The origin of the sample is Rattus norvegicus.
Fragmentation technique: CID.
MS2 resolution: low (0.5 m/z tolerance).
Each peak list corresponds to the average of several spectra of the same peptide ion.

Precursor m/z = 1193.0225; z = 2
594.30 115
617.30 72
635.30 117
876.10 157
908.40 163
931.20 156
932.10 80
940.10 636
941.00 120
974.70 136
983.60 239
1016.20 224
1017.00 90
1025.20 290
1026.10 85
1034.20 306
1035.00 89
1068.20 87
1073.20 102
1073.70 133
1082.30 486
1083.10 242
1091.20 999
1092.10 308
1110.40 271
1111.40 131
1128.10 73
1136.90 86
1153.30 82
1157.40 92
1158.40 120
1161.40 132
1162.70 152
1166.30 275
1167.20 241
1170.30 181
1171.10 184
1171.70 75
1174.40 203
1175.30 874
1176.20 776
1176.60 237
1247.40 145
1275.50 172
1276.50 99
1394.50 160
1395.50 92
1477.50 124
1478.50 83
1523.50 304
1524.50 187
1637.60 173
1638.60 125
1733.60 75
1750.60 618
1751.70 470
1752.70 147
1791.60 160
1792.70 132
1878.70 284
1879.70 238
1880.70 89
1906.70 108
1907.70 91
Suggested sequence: IHLDDANESDHFENIQSTNW (99%)
Modified residues: none
Elemental formula: C102H145N29O38
Calculated mass: 2384.0305 Da
Explained intensity: 49%
Bond coverage: 12 of 19
Protein's organism: Rattus norvegicus
Residues the ladder does not order: I1-D4, A6-E8, S9-D10, S17-T18
Assigned peaks: b19²⁺ at 1091.20; b16²⁺ at 940.10; b15 at 1750.60; b15+i at 1751.70; b18²⁺ at 1034.20; b13 at 1523.50; b16 at 1878.70; b10 at 1110.40; b16+i at 1879.70; b13+i at 1524.50; b14 at 1637.60; y10 at 1275.50; b8 at 908.40; b12 at 1394.50; y15 at 1791.60; b11 at 1247.40; y15+i at 1792.70; b10+i at 1111.40; b14+i at 1638.60; y12 at 1477.50; y5 at 635.30; b5 at 594.30; y16 at 1906.70; y10+i at 1276.50; b12+i at 1395.50; y16+i at 1907.70; y12+i at 1478.50; b15-NH3 at 1733.60; y5-H2O at 617.30